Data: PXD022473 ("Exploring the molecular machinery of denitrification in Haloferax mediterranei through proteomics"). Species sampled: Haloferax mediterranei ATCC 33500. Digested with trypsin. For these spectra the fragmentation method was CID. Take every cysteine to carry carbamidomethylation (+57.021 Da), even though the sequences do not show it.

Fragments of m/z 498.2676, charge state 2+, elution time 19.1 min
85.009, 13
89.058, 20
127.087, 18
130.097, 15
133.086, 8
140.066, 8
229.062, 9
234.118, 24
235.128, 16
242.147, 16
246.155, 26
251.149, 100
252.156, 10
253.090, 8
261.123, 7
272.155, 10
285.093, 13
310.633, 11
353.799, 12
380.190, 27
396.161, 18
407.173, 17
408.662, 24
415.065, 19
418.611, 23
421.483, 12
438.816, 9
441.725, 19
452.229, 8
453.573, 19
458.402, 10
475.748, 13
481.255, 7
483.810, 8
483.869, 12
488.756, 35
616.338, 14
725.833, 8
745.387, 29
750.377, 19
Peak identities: 246.155 (y(2)); 616.338 (y(6)); 745.387 (y(7)); 441.725 (y(8)(2+)); 251.149 (b(2)); 380.190 (b(3)); 750.377 (b(7))
Putative IDs:
1. LHEAIADAR (0.95)
Chemical formula: C42H70N14O14
Calculated mass: 994.5196 Da
Error: +1.1 ppm
Bond coverage: 4 of 8
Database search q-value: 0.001
Protein match: D-2-hydroxyacid dehydrogenase (ddh, Q2VEQ7)
Residues: 183-191
Protein's organism: Haloferax mediterranei
Order not fixed by the main ion series: A4-D7, A8-R9